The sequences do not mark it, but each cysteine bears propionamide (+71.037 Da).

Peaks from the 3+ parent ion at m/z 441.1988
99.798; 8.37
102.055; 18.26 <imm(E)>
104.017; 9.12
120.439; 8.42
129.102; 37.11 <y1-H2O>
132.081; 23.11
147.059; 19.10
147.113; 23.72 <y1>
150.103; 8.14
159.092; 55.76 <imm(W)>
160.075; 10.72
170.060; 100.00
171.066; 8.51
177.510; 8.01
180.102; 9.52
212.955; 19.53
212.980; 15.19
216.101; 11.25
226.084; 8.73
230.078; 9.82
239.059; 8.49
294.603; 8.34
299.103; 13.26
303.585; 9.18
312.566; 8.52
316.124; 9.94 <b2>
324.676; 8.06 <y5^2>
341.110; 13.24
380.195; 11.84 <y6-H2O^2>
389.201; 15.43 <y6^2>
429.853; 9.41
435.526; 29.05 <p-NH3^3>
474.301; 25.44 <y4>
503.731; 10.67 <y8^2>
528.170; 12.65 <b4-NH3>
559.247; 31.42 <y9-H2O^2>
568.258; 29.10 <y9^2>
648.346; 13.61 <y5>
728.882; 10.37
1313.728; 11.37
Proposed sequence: WENDECAQKK
How sure: 99%
PTMs: only the fixed ones
Formula: C55H84N16O20S
Calculated monoisotopic mass: 1320.5769 Da
Precursor mass error: -1.7 ppm
Source protein: Beta-lactoglobulin (B5B0D4)
Species: Bos taurus
Measured neutral mass: 1320.575 Da
Order not fixed by the main ion series: N3-D4, A7-K9

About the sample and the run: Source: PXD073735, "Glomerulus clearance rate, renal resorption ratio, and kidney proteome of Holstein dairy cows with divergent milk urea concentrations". The sample under study is from Bos taurus. Sample details: strain: German Holstein; material: kidney cortex and medulla; medium: total mixed ration, 15% crude protein. The digesting enzyme was trypsin. Acquisition instrument: Q Exactive HF.